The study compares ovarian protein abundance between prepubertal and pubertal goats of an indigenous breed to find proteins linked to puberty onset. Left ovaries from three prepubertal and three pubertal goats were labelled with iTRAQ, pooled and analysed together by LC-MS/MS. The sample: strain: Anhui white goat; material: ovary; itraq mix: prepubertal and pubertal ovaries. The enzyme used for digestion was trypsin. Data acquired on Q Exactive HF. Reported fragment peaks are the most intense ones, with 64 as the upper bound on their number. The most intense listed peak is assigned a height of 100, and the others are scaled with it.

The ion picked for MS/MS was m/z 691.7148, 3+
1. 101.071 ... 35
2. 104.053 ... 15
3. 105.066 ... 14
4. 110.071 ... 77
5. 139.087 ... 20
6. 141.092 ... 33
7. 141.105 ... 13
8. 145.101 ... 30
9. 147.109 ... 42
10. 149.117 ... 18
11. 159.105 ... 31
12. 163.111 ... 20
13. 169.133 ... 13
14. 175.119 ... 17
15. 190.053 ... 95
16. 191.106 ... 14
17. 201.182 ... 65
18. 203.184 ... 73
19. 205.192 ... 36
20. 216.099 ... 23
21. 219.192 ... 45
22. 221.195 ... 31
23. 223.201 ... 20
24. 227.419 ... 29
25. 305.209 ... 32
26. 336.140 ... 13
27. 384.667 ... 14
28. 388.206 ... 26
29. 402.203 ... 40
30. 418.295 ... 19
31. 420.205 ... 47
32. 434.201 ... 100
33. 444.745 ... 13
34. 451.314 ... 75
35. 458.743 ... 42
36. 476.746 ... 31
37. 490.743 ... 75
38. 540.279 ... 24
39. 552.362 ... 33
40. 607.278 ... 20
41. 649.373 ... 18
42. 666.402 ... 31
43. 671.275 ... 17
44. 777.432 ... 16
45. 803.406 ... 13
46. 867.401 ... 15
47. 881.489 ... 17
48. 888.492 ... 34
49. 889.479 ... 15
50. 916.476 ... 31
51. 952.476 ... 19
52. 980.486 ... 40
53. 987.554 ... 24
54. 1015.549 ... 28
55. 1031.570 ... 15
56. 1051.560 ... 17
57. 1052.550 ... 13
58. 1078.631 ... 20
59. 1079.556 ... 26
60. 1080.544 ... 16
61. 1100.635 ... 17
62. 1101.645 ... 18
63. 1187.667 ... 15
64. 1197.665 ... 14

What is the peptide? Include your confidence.
[+42.0106]-M[+15.9949]MGHRPVLVLSQNTK[+304.2054]
Assignment confidence: highly likely
Alternatives: [+42.0106]-MM[+15.9949]GHRPVLVLSQNTK[+304.2054], less likely

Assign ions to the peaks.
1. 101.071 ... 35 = immonium Q
2. 104.053 ... 15 = immonium M
3. 105.066 ... 14 = ?
4. 110.071 ... 77 = immonium H
5. 139.087 ... 20 = ?
6. 141.092 ... 33 = ?
7. 141.105 ... 13 = ?
8. 145.101 ... 30 = ?
9. 147.109 ... 42 = ?
10. 149.117 ... 18 = ?
11. 159.105 ... 31 = ?
12. 163.111 ... 20 = ?
13. 169.133 ... 13 = ?
14. 175.119 ... 17 = ?
15. 190.053 ... 95 = b1
16. 191.106 ... 14 = ?
17. 201.182 ... 65 = ?
18. 203.184 ... 73 = ?
19. 205.192 ... 36 = ?
20. 216.099 ... 23 = ?
21. 219.192 ... 45 = ?
22. 221.195 ... 31 = ?
23. 223.201 ... 20 = ?
24. 227.419 ... 29 = ?
25. 305.209 ... 32 = ?
26. 336.140 ... 13 = b5^2
27. 384.667 ... 14 = b6^2
28. 388.206 ... 26 = ?
29. 402.203 ... 40 = ?
30. 418.295 ... 19 = ?
31. 420.205 ... 47 = ?
32. 434.201 ... 100 = b7^2
33. 444.745 ... 13 = ?
34. 451.314 ... 75 = y1
35. 458.743 ... 42 = ?
36. 476.746 ... 31 = ?
37. 490.743 ... 75 = b8^2
38. 540.279 ... 24 = b9^2
39. 552.362 ... 33 = y2
40. 607.278 ... 20 = b5-CH4SO
41. 649.373 ... 18 = y3-NH3
42. 666.402 ... 31 = y3
43. 671.275 ... 17 = b5
44. 777.432 ... 16 = y4-NH3
45. 803.406 ... 13 = b14-NH3^2
46. 867.401 ... 15 = b7
47. 881.489 ... 17 = y5
48. 888.492 ... 34 = ?
49. 889.479 ... 15 = ?
50. 916.476 ... 31 = b8-CH4SO
51. 952.476 ... 19 = ?
52. 980.486 ... 40 = b8
53. 987.554 ... 24 = ?
54. 1015.549 ... 28 = b9-CH4SO
55. 1031.570 ... 15 = ?
56. 1051.560 ... 17 = a9
57. 1052.550 ... 13 = ?
58. 1078.631 ... 20 = ?
59. 1079.556 ... 26 = b9
60. 1080.544 ... 16 = ?
61. 1100.635 ... 17 = ?
62. 1101.645 ... 18 = ?
63. 1187.667 ... 15 = ?
64. 1197.665 ... 14 = ?

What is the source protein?
T-complex protein 1 subunit gamma (CCT3, A0A452E968), residues 1 to 15; number of other genes with the same peptide: 3.